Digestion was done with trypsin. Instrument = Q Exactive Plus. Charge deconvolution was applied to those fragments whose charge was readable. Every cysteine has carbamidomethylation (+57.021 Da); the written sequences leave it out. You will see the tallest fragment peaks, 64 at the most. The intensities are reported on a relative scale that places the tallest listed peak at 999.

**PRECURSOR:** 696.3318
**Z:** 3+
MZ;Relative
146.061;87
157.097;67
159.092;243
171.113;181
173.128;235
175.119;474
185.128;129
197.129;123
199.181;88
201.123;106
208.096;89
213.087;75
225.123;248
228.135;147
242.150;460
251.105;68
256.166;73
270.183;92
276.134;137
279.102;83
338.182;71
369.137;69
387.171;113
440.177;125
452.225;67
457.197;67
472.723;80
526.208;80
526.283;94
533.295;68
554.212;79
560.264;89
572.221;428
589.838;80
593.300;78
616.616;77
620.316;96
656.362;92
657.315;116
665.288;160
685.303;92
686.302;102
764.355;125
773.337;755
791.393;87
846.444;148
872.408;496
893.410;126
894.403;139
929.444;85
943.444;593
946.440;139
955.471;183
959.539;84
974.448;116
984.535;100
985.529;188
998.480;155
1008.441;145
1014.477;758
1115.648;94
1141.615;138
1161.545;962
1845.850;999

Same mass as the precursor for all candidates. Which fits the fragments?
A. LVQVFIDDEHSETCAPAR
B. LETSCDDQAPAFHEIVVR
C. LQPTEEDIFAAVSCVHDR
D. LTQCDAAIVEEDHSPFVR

C, i.e. LQPTEEDIFAAVSCVHDR.

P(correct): 0.99
Annotation:
int. AV 171.113
y1+ 175.119
b2-NH3+ 225.123
b2+ 242.150
y6++ 387.171
int. PTEED 572.221
int. PTEEDI 685.303
y5+ 686.302
y6+ 773.337
y7+ 872.408
y8+ 943.444
y9+ 1014.477
y10+ 1161.545
y16+ 1845.850